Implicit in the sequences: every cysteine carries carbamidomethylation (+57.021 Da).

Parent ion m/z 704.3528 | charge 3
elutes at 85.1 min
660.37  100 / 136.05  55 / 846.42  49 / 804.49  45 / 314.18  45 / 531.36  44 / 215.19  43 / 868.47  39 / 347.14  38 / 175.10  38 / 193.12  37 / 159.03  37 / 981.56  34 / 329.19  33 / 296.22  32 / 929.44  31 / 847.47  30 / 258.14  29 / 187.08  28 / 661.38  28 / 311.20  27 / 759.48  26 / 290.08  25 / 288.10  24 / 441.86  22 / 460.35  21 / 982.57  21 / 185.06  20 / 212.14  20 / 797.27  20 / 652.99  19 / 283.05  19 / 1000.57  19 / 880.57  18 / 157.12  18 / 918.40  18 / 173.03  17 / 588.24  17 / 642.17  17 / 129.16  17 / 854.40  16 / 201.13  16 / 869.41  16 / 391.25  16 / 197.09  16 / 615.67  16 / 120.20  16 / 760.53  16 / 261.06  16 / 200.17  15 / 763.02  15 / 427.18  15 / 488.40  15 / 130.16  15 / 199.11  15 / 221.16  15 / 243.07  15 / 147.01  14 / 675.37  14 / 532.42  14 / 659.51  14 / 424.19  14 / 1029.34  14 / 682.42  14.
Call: EGAAIGTAGFTAAM[Oxidation]SVEAITAR
Conf.: 99%
Modified residues: oxidation on M14
Chemical formula: C89H147N25O32S
Precursor mass error: +0.0 ppm
Backbone bonds with an ion: 10 of 21
Source protein: Alcohol dehydrogenase (MSMEG_2079, A0QU52)
Location: 122-143
Taxon: Mycolicibacterium smegmatis
Neutral mass: 2110.037 Da
Residues whose order the peaks leave open: E1-G2, I5-M14, T20-A21
Fragment matches:
m/z 660.37: y6
m/z 846.42: y8
m/z 531.36: y5
m/z 347.14: y3
m/z 175.10: y1
m/z 159.03: a2
m/z 329.19: b4
m/z 847.47: y8 13C
m/z 258.14: b3
m/z 187.08: b2
m/z 661.38: y6 13C
m/z 311.20: b4-H2O
m/z 759.48: y7
m/z 460.35: y4
m/z 157.12: y1-H2O
m/z 120.20: immonium F
m/z 760.53: y7 13C
m/z 532.42: y5 13C
m/z 424.19: b5-H2O

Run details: Derived from Mycolicibacterium smegmatis. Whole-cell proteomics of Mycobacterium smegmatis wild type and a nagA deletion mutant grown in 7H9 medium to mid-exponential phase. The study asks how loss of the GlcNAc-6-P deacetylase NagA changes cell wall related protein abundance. Sample conditions: material: whole cells; medium: Middlebrook 7H9; time: mid-exponential phase (OD600 0.8); genotype: nagA deletion mutant. Proteolysis: trypsin. Instrument used: Orbitrap Fusion. The fragment scans are low resolution (about ±0.5 m/z).